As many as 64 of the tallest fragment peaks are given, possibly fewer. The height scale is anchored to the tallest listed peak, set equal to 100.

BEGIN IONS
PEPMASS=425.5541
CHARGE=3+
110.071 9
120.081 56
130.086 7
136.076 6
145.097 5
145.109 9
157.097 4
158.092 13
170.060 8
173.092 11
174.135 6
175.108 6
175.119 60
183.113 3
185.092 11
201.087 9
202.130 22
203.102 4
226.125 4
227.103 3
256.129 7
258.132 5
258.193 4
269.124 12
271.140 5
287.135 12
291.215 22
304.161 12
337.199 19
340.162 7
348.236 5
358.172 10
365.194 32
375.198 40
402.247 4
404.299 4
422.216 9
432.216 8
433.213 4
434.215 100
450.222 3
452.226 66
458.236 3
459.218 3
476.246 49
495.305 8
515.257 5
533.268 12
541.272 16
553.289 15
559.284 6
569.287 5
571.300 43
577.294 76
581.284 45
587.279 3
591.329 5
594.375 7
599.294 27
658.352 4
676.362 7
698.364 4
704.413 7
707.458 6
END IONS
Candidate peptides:
1. (itraq4)-GYSFVTTAER 0.99
PTMs: an iTRAQ 4-plex tag on the N-terminus
Molecular formula: C54[13C]3H87N14[15N]O18
Monoisotopic mass: 1273.6425 Da
Error: -1.6 ppm
Share of listed intensity explained: 78%
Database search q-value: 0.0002
Measured neutral mass: 1273.640 Da
Identified fragments:
- 175.119: y1
- 304.161: y2
- 375.198: y3
- 476.246: y4
- 577.294: y5
- 676.362: y6
- 202.130: b1
- 365.194: b2
- 452.226: b3
- 599.294: b4
- 698.364: b5
- 158.092: y1-NH3
- 287.135: y2-NH3
- 358.172: y3-NH3
- 458.236: y4-H2O
- 459.218: y4-NH3
- 559.284: y5-H2O
- 658.352: y6-H2O
- 434.215: b3-H2O
- 581.284: b4-H2O
- 174.135: a1
- 337.199: a2
- 571.300: a4
- 145.097: int TA-CO
- 173.092: int TA
- 175.108: int TT-CO
- 185.092: int TT-H2O
- 201.087: int AE
- 203.102: int TT
- 120.081: F immonium
- 136.076: Y immonium
- 145.109: intact tag

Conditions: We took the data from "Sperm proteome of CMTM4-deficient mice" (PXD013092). The sample was obtained from Mus musculus. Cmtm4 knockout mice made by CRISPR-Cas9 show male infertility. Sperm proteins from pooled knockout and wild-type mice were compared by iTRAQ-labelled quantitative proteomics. Recorded for this sample: material: sperm; itraq mix: Cmtm4 knockout and wild type. Digestion enzyme: trypsin. Measurements were performed with Q Exactive as the instrument.